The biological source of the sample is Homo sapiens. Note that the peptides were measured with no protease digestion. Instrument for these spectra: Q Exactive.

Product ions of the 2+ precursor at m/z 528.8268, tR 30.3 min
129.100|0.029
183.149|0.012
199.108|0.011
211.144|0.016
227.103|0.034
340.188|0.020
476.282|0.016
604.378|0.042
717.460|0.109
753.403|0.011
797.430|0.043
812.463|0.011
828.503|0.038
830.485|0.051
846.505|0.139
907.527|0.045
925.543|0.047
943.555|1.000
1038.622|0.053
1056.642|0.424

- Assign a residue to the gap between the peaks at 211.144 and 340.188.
  The peaks are 129.044 apart, matching glutamate (E) with residue mass 129.043.

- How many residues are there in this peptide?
  Peptide length = 9 residues.

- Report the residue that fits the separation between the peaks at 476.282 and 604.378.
  The gap amounts to 128.096; the matching residue is lysine (K) at residue mass 128.095.

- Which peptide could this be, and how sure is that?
  IPEIKRTSL
Confidence: 0.99

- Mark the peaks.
  476.282 (y4); 604.378 (y5); 717.460 (y6); 846.505 (y7); 943.555 (y8); 211.144 (b2); 340.188 (b3); 925.543 (b8); 907.527 (b8-H2O); 183.149 (a2); 1056.642 (prec); 199.108 (int(PE-CO)); 227.103 (int(PE))